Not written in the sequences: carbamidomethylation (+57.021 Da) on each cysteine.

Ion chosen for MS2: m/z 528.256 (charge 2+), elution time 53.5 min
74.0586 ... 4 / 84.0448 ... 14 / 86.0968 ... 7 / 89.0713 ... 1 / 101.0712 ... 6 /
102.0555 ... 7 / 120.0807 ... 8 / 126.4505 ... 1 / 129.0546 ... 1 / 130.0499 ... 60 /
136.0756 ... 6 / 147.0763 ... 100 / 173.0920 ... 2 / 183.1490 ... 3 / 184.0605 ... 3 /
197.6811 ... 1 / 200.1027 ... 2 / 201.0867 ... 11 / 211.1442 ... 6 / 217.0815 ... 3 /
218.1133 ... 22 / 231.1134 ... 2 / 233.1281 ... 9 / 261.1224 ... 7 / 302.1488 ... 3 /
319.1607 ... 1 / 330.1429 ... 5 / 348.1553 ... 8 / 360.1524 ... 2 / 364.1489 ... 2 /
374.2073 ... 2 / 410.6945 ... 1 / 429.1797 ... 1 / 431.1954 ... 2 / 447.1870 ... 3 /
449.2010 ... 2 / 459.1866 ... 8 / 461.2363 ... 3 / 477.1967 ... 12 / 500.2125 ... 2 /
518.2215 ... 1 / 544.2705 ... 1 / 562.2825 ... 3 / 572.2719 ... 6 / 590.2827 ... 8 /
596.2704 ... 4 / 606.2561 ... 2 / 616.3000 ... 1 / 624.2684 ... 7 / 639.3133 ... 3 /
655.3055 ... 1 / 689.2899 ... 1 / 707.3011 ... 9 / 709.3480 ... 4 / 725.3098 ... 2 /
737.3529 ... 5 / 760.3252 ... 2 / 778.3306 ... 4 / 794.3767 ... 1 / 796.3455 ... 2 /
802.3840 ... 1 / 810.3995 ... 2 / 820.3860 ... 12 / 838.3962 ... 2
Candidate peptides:
- LPYSEFTAQ	99%
Monoisotopic mass: 1054.4971 Da | Cleavages seen: 7 of 8 | From protein: Biotin carboxylase (SMACR_09567, A0A8S8ZG96) | Position in protein: 830-838 | Protein's organism: Sordaria macrospora | Cleavage: one end was not made by the enzyme
Marked peaks: {"y1": 147.0763, "y1-NH3": 130.0499, "y2": 218.1133, "Imm-E-H2O": 84.0448, "int(PYSE)": 477.1967, "b7-H2O": 820.3860, "y2-NH3": 201.0867, "int(PY-CO)": 233.1281, "b5": 590.2827, "int(PYS)": 348.1553, "Imm-F": 120.0807, "int(PYSEF)": 624.2684, "int(PY)": 261.1224, "Imm-L/I": 86.0968, "Imm-E": 102.0555, "Imm-Q": 101.0712, "b5-H2O": 572.2719, "b2": 211.1442, "Imm-Y": 136.0756, "b6": 737.3529, "int(PYS-H2O)": 330.1429, "Imm-T": 74.0586, "int(SE)": 217.0815, "a2": 183.1490, "b4": 461.2363, "a5": 562.2825, "y2-H2O": 200.1027, "y4-NH3": 449.2010, "b3": 374.2073, "int(SEF)": 364.1489, "int(TA)": 173.0920, "int(PYSEFT)": 725.3098, "a7": 810.3995, "b7": 838.3962, "y3": 319.1607}

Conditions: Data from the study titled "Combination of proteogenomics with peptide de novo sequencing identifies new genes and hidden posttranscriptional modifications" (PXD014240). Sample source (organism): Sordaria macrospora. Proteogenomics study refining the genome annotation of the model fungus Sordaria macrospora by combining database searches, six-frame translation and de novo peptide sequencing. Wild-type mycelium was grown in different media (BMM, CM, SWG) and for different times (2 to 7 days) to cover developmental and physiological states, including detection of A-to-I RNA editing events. Proteolysis: trypsin.